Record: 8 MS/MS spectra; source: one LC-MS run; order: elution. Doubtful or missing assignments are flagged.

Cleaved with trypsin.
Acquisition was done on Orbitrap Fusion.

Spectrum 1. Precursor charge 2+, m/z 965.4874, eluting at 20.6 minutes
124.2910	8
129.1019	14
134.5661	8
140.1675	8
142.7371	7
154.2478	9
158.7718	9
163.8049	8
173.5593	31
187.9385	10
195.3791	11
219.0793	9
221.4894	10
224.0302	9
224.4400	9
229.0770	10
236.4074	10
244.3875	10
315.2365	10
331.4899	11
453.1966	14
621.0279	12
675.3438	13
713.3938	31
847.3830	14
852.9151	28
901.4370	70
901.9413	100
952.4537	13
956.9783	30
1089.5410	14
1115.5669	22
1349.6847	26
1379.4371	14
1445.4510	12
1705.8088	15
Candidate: KPPEEPHHHQPSKPER (0.90)
Modified residues: none
Assignments: {"713.3938": "y(6)", "1115.5669": "y(9)", "1349.6847": "y(11)", "675.3438": "y(11)(2+)", "852.9151": "y(14)(2+)", "901.4370": "y(15)(2+)", "952.4537": "b(8)", "956.9783": "precursor-NH3(2+)", "453.1966": "int. PPEE", "901.9413": "y(15)(2+) 13C"}

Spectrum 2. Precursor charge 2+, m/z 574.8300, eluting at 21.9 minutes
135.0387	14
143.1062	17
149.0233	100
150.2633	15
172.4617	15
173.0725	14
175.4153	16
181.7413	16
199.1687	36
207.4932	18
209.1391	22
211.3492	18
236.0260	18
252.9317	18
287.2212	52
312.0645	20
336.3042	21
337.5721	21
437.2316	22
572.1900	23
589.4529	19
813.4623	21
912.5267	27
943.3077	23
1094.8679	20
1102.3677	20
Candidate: HVVGERPVQK (0.60)
Assignments: {"813.4623": "y(7)", "912.5267": "y(8)", "209.1391": "a(2)"}

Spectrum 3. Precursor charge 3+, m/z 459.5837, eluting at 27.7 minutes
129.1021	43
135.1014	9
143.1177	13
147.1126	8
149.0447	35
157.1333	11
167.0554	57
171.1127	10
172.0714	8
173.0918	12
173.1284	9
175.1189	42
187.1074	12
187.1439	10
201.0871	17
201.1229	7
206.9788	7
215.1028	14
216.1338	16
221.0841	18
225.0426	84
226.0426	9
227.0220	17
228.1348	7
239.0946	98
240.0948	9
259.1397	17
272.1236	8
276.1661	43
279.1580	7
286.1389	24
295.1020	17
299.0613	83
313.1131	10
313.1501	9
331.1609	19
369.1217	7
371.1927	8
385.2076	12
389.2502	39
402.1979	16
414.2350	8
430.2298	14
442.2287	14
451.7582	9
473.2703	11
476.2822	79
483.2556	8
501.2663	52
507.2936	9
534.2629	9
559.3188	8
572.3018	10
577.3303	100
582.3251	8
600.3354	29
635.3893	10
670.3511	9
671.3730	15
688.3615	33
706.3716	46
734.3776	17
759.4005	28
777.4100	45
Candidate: SKDVAVAETSLTR (0.99)
Modified residues: none
Assignments: {"175.1189": "y(1)", "276.1661": "y(2)", "389.2502": "y(3)", "476.2822": "y(4)", "577.3303": "y(5)", "706.3716": "y(6)", "777.4100": "y(7)", "216.1338": "b(2)", "331.1609": "b(3)", "430.2298": "b(4)", "501.2663": "b(5)", "600.3354": "b(6)", "671.3730": "b(7)", "259.1397": "y(2)-NH3", "559.3188": "y(5)-H2O", "688.3615": "y(6)-H2O", "759.4005": "y(7)-H2O", "572.3018": "y(11)-H2O(2+)", "313.1501": "b(3)-H2O", "483.2556": "b(5)-H2O", "582.3251": "b(6)-H2O", "442.2287": "b(9)-H2O(2+)", "473.2703": "a(5)", "143.1177": "int. VA-CO", "171.1127": "int. VA", "173.0918": "int. AE-CO", "173.1284": "int. SL-CO", "187.1074": "int. DV-CO", "201.0871": "int. AE", "201.1229": "int. SL", "215.1028": "int. DV", "286.1389": "int. DVA", "371.1927": "int. AVAE", "385.2076": "int. DVAV", "414.2350": "int. KDVA"}

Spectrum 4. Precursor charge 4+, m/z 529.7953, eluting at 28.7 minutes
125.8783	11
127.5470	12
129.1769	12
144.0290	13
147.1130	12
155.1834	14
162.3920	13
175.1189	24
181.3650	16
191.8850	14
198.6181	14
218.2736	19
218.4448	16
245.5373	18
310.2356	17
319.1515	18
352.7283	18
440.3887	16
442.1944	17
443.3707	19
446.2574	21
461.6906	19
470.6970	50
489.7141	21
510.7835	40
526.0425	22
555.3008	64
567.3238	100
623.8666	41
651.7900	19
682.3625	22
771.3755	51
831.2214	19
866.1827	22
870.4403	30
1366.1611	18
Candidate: KRQEVIHELIVSEGSHVR (0.90)
Modified residues: none
Assignments: {"175.1189": "y(1)", "555.3008": "y(5)", "771.3755": "y(7)", "870.4403": "y(8)", "446.2574": "b(7)(2+)", "510.7835": "b(8)(2+)", "567.3238": "b(9)(2+)", "623.8666": "b(10)(2+)", "198.6181": "b(3)-NH3(2+)"}

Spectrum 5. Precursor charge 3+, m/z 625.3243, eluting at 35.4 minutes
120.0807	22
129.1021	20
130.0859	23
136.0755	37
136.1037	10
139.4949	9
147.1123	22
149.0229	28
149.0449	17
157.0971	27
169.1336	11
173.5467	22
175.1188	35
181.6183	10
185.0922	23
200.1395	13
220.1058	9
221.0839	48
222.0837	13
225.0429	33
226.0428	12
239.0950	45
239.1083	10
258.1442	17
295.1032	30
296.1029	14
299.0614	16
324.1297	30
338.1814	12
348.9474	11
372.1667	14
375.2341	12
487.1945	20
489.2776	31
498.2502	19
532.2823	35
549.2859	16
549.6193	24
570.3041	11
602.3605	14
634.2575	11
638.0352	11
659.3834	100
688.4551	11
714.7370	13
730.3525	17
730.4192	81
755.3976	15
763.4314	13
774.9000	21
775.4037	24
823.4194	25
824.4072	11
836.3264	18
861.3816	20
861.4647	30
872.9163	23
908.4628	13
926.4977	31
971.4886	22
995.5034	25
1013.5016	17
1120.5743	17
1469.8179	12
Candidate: SPVFSHVSATMAGLNTVR (0.99)
Modified residues: none
Assignments: {"175.1188": "y(1)", "375.2341": "y(3)", "489.2776": "y(4)", "602.3605": "y(5)", "659.3834": "y(6)", "730.4192": "y(7)", "861.4647": "y(8)", "1120.5743": "y(11)", "185.0922": "b(2)", "1013.5016": "b(10)", "498.2502": "b(10)-H2O(2+)", "157.0971": "a(2)", "258.1442": "int. VSA", "372.1667": "int. FSH", "120.0807": "imm. F"}

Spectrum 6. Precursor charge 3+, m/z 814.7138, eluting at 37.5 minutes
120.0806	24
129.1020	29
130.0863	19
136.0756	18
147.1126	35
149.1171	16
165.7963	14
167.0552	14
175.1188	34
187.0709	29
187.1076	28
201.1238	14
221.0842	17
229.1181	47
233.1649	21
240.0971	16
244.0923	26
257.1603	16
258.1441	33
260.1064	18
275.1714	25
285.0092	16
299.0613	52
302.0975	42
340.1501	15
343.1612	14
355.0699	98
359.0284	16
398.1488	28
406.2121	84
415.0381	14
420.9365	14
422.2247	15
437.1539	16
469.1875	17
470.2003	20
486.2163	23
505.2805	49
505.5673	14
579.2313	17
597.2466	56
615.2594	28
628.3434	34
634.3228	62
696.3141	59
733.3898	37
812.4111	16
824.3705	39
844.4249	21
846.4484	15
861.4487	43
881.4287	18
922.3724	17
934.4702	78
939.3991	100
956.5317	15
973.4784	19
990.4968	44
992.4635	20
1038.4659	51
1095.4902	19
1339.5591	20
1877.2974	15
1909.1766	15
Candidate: EMHAQVQDVGEDLEQVEVMQK (0.99)
Modified residues: none
Assignments: {"147.1126": "y(1)", "275.1714": "y(2)", "406.2121": "y(3)", "505.2805": "y(4)", "634.3228": "y(5)", "733.3898": "y(6)", "861.4487": "y(7)", "990.4968": "y(8)", "398.1488": "b(3)", "469.1875": "b(4)", "597.2466": "b(5)", "696.3141": "b(6)", "824.3705": "b(7)", "939.3991": "b(8)", "470.2003": "b(8)(2+)", "1038.4659": "b(9)", "1095.4902": "b(10)", "1339.5591": "b(12)", "129.1020": "y(1)-H2O", "130.0863": "y(1)-NH3", "257.1603": "y(2)-H2O", "258.1441": "y(2)-NH3", "844.4249": "y(7)-NH3", "422.2247": "y(7)-H2O(2+)", "579.2313": "b(5)-H2O", "340.1501": "b(6)-NH3(2+)", "922.3724": "b(8)-NH3", "187.0709": "int. GE", "201.1238": "int. DL-CO", "229.1181": "int. DL", "244.0923": "int. QD", "260.1064": "int. MQ", "302.0975": "int. GED", "343.1612": "int. VQD", "486.2163": "int. DLEQ"}

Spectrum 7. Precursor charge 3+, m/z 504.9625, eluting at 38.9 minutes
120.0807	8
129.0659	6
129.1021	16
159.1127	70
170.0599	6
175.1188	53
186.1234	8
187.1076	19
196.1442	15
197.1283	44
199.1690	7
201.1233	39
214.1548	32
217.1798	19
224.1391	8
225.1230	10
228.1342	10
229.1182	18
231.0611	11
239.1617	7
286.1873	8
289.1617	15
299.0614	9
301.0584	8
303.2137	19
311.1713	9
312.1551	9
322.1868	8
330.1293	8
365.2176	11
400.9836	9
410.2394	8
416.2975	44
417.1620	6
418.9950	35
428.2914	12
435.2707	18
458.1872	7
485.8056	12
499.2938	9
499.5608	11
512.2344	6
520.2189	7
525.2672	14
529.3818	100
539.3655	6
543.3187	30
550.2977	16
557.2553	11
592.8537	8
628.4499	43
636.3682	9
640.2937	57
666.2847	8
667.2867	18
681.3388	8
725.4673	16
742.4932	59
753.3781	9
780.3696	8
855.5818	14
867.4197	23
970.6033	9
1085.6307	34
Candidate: QLSVDDLNVLIKR (0.99)
Modified residues: none
Assignments: {"175.1188": "y(1)", "303.2137": "y(2)", "416.2975": "y(3)", "529.3818": "y(4)", "628.4499": "y(5)", "742.4932": "y(6)", "855.5818": "y(7)", "428.2914": "y(7)(2+)", "970.6033": "y(8)", "485.8056": "y(8)(2+)", "1085.6307": "y(9)", "543.3187": "y(9)(2+)", "592.8537": "y(10)(2+)", "636.3682": "y(11)(2+)", "286.1873": "y(2)-NH3", "725.4673": "y(6)-NH3", "224.1391": "b(2)-H2O", "225.1230": "b(2)-NH3", "311.1713": "b(3)-H2O", "312.1551": "b(3)-NH3", "410.2394": "b(4)-H2O", "525.2672": "b(5)-H2O", "640.2937": "b(6)-H2O", "753.3781": "b(7)-H2O", "867.4197": "b(8)-H2O", "214.1548": "a(2)", "159.1127": "int. SV-CO", "187.1076": "int. SV", "201.1233": "int. LS", "228.1342": "int. LN", "229.1182": "int. DL", "231.0611": "int. DD", "330.1293": "int. VDD", "417.1620": "int. SVDD", "458.1872": "int. DDLN"}

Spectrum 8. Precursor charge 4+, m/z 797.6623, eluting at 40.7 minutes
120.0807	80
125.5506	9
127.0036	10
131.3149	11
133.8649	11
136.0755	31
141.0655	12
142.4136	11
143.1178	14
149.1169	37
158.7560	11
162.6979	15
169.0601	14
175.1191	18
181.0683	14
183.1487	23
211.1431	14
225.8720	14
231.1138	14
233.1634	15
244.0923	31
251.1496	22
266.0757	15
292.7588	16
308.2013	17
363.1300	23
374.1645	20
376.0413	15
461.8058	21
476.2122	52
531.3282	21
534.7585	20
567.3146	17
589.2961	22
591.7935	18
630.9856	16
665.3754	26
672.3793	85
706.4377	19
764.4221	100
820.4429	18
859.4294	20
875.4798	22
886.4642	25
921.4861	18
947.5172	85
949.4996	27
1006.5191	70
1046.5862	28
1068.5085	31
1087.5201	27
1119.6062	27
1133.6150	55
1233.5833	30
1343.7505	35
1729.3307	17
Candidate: LHLQGTDYGTFLANEPSPLSVSTIDDKLR (0.90)
Modified residues: none
Assignments: {"175.1191": "y(1)", "531.3282": "y(4)", "947.5172": "y(8)", "1046.5862": "y(9)", "1133.6150": "y(10)", "567.3146": "y(10)(2+)", "1343.7505": "y(12)", "672.3793": "y(12)(2+)", "764.4221": "y(14)(2+)", "921.4861": "y(17)(2+)", "251.1496": "b(2)", "1233.5833": "b(11)", "1068.5085": "b(10)-H2O", "534.7585": "b(10)-H2O(2+)", "183.1487": "int. PL-CO", "211.1431": "int. PL", "244.0923": "int. NE", "120.0807": "imm. F", "136.0755": "imm. Y"}